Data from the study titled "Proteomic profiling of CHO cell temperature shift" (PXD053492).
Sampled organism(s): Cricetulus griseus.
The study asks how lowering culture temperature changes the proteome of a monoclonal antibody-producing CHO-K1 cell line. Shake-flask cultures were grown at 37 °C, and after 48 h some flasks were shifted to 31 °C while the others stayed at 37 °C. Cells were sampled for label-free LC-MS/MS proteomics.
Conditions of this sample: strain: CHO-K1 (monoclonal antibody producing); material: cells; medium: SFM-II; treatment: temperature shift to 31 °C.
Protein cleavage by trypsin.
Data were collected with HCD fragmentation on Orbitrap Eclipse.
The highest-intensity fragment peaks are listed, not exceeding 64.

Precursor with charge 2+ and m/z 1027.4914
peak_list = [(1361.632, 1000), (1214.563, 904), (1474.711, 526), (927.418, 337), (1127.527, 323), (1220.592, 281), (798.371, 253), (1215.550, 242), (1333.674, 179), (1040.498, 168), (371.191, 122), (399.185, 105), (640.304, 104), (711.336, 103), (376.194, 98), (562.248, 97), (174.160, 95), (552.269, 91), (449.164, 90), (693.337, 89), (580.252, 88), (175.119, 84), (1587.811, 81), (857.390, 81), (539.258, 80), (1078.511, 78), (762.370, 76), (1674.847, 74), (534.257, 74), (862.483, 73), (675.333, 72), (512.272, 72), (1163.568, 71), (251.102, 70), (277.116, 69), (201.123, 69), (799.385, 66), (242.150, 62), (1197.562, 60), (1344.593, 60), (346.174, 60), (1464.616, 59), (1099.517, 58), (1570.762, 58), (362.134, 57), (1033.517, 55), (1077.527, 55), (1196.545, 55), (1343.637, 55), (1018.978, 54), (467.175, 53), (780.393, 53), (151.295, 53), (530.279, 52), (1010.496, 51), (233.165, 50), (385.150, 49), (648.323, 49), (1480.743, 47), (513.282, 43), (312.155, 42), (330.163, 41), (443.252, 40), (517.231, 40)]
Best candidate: YSESLLFSSLESATYSNR, very strong
PTMs: none
Molecular formula: C90H136N22O33
Theoretical neutral mass: 2052.9640 Da
Bond coverage: 15 of 17
Precursor neutral mass: 2052.968 Da
Residues whose order the peaks leave open: Y1-S2, S16-N17
Assigned peaks: 175.119 -> y1; 201.123 -> internal SL; 251.102 -> b2; 312.155 -> internal ESL-18; 330.163 -> internal ESL; 362.134 -> b3-18; 376.194 -> y3; 443.252 -> internal ESLL; 449.164 -> b4-18; 467.175 -> b4; 539.258 -> y4; 552.269 -> a5; 562.248 -> b5-18; 580.252 -> b5; 640.304 -> y5; 675.333 -> b6-18; 693.337 -> b6; 711.336 -> y6; 798.371 -> y7; 927.418 -> y8; 1018.978 -> precursor-17^2+; 1040.498 -> y9; 1127.527 -> y10; 1196.545 -> y11-18; 1214.563 -> y11; 1343.637 -> b12; 1344.593 -> y12-17; 1361.632 -> y12; 1474.711 -> y13; 1570.762 -> y14-17; 1587.811 -> y14; 1674.847 -> y15
Probably co-isolated: STNGDTFLGGEDFDQALLR [z=2] - 862.483 -> y7; 1163.568 -> y10; 1220.592 -> y11; 1333.674 -> y12; 1480.743 -> y13